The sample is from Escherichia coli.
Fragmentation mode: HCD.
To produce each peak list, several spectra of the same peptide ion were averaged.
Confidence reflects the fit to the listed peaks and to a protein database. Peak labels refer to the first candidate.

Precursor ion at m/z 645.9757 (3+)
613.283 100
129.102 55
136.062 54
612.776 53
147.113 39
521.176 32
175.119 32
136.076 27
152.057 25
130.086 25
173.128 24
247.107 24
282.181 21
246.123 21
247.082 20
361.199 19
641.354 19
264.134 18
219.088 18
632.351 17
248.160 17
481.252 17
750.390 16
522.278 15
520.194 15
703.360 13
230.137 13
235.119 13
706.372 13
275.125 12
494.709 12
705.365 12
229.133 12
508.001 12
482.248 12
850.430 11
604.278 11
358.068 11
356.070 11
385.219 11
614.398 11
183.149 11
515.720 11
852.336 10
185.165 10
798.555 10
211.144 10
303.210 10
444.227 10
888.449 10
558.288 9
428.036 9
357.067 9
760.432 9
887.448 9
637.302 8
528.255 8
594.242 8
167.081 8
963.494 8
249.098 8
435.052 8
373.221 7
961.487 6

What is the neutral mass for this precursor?
1934.905 Da, i.e. (m/z − 1.00728) × 3.

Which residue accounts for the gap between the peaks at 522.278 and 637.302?
A gap of 115.024 fits aspartate (D), residue mass 115.027.

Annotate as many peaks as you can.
{"y1": 147.113, "y2": 248.160, "y3": 385.219, "y4": 522.278, "y5": 637.302, "y6": 750.390, "y7": 887.448, "y7++": 444.227, "y11++": 641.354, "y1-H2O": 129.102, "y1-NH3": 130.086, "y11-H2O++": 632.351, "immonium Y": 136.076, "y7 isotope": 888.449}

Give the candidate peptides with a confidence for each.
HYH(ph)HPLAIHLDHHTK
Confidence: 0.99

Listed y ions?
y1, y2, y3, y4, y5, y6, y7 and y11.

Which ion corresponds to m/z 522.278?
The annotation at m/z 522.278 is y4, which stands for the last 4 residues (HHTK), charge 1+.